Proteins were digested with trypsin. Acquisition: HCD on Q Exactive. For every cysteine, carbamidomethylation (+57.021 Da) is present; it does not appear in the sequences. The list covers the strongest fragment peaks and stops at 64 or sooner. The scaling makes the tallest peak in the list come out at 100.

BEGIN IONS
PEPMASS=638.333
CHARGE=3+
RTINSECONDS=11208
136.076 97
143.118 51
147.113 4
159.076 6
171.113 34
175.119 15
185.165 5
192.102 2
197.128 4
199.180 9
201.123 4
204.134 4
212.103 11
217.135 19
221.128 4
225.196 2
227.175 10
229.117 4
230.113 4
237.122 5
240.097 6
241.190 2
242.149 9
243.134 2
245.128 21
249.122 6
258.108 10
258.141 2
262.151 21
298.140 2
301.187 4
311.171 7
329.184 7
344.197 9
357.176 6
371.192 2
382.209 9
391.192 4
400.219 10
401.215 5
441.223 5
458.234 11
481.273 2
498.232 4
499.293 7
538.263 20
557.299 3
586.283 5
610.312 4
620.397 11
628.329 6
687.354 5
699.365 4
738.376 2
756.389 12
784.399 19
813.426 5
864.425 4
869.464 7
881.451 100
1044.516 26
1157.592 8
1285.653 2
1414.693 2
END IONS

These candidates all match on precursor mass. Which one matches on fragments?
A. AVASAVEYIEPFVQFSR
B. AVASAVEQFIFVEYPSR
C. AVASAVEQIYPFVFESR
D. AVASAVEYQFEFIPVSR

Result: C, AVASAVEQIYPFVFESR.

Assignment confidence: near certain
What each peak is: 136.076 = Imm-Y; 143.118 = a2+; 159.076 = int. AS; 171.113 = b2+; 175.119 = y1+; 201.123 = int. VE-CO; 212.103 = int. ASA-H2O; 229.117 = int. VE; 230.113 = int. ASA; 240.097 = int. EQ-H2O; 242.149 = b3+; 245.128 = y2-NH3+; 258.108 = int. EQ; 262.151 = y2+; 301.187 = a4+; 311.171 = b4-H2O+; 329.184 = b4+; 344.197 = int. PFV; 357.176 = int. VEQ; 371.192 = int. EQI; 382.209 = b5-H2O+; 391.192 = y3+; 400.219 = b5+; 441.223 = y7++; 481.273 = b6-H2O+; 499.293 = b6+; 538.263 = y4+; 610.312 = b7-H2O+; 628.329 = b7+; 738.376 = b8-H2O+; 756.389 = b8+; 784.399 = y6+; 864.425 = y7-NH3+; 869.464 = b9+; 881.451 = y7+; 1044.516 = y8+; 1157.592 = y9+; 1285.653 = y10+; 1414.693 = y11+